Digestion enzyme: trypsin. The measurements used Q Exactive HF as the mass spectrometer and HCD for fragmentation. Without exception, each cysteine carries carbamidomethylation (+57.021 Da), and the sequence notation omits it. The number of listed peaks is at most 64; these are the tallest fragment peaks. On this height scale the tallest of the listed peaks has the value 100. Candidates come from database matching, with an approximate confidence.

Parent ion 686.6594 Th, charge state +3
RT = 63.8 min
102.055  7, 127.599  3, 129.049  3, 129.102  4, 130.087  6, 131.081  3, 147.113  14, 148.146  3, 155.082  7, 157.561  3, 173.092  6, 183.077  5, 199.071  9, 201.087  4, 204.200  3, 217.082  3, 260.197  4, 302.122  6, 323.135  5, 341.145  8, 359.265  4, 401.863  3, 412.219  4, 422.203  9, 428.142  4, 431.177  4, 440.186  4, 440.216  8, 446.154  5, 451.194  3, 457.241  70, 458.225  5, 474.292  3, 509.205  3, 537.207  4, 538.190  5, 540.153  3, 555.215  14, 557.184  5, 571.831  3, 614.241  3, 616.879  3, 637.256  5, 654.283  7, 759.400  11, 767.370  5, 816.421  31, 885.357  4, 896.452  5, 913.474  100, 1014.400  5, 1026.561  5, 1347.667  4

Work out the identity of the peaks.
  913.474 y9+
  457.241 y9++
  816.421 y8+
  147.113 y1+
  555.215 internal PGGNND
  759.400 y7+
  199.071 internal SE-H2O
  440.216 b5-H2O+
  341.145 b4-H2O+
  102.055 a1+
  155.082 internal PG
  173.092 a2+
  130.087 y1-NH3+
  446.154 internal EDNS
  1014.400 b10-H2O+
  458.225 b5+
  183.077 b2-H2O+
  896.452 y9-NH3+
  1026.561 y10+
  129.102 y1-H2O+
  885.357 b9-H2O+
  359.265 y3+
  260.197 y2+
  440.186 internal PGGNN
  201.087 b2+
  431.177 internal SVED
  474.292 y4+
  217.082 internal SE

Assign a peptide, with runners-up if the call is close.
EAASVEDNSELPGGNNDVLK (confident)

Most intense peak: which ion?
At m/z 913.474 the ion is y9+, which denotes the last 9 residues (PGGNNDVLK), charge 1+.

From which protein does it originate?
Protein TIC 62, chloroplastic (TIC62, Q8H0U5, Arabidopsis thaliana), residues 557 to 576 (other genes whose proteins hold it: 4).

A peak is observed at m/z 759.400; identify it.
At m/z 759.400: y7+, corresponding to the last 7 residues (GNNDVLK), charge 1+.

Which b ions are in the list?
b2 and b5.